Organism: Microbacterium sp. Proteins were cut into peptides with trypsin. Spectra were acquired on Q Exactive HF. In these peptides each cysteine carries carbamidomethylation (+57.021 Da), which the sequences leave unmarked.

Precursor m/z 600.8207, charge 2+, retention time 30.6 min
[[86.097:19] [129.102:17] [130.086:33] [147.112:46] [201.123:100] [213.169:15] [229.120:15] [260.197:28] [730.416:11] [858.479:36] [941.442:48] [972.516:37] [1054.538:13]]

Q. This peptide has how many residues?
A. 11 amino acid residues.

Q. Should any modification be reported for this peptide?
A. Modifications to report: none.

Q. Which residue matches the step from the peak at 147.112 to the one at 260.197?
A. Between the peaks lies a gap of 113.085, matching leucine or isoleucine (L/I), for which the residue mass is 113.084.

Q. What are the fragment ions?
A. 147.11 -> y1 +K; 260.20 -> y2 +L; 730.42 -> y6; 858.48 -> y8 +GA; 972.52 -> y9 +N; 229.12 -> b2 +DL; 941.44 -> b9; 1054.54 -> b10 +L; 129.10 -> y1-18; 130.09 -> y1-17; 201.12 -> a2; 86.10 -> imm(L/I)

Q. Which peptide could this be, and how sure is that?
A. DLNGAARNELK
Estimated confidence: firm

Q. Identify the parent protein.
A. Primosomal protein (PWF71_06030, A0AAJ5VDH8, Microbacterium maritypicum), residues 349 to 359.